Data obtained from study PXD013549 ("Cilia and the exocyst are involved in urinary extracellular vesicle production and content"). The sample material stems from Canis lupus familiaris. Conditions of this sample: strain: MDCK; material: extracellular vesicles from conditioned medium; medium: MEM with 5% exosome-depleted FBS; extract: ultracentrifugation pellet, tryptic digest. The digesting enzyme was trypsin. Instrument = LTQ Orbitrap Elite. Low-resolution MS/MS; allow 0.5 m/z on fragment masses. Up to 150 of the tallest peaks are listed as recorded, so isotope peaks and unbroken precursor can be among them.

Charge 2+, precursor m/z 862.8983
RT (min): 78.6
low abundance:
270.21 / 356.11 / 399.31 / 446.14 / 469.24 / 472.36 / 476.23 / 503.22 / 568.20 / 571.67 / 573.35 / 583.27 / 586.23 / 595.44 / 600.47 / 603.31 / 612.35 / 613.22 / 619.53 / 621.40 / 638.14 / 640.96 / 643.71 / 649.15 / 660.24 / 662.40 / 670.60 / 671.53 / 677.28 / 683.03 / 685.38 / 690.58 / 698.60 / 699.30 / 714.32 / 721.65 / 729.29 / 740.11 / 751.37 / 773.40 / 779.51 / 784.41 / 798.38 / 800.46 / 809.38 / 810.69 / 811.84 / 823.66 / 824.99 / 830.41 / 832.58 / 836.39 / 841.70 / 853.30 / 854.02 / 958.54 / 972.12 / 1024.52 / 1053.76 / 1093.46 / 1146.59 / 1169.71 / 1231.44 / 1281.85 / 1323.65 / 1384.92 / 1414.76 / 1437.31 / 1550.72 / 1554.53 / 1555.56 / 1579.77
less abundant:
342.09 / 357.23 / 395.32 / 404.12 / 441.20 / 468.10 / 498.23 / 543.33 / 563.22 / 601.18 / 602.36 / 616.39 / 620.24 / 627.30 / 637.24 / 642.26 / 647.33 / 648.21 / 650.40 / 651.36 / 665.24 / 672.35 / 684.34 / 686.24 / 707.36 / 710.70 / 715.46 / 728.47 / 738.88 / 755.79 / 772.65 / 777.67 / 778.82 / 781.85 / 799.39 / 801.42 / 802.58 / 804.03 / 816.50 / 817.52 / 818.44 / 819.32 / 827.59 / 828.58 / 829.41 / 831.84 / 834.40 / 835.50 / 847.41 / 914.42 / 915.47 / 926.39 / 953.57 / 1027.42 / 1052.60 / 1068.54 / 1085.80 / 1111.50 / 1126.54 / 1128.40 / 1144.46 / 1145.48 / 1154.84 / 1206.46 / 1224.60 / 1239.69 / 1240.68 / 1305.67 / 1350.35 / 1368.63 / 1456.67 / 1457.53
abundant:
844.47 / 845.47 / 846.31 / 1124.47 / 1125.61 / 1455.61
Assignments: 498.23 (y3), 627.30 (y4), 684.34 (y5), 799.39 (y6), 914.42 (y7), 1027.42 (y8), 1124.47 (y9), 620.24 (y10^2+), 1368.63 (y11), 1455.61 (y12), 728.47 (y12^2+), 270.21 (b2), 357.23 (b3), 601.18 (b5), 926.39 (b8), 1550.72 (b13), 583.27 (b5-18), 573.35 (a5), 685.38 (y5 13C), 800.46 (y6 13C), 1125.61 (y9 13C), 1456.67 (y12 13C)
Proposed peptide: [Carbamidomethyl]-LVSEDPIDDGEWHR - good, 85%
Mods: carbamidomethylation on the N-terminus
Error: +1.1 ppm
Intensity explained: 24%
Backbone bonds with an ion: 11 of 13
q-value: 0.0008
Measured neutral mass: 1723.782 Da
Order taken from the database: L1-V2, W12-H13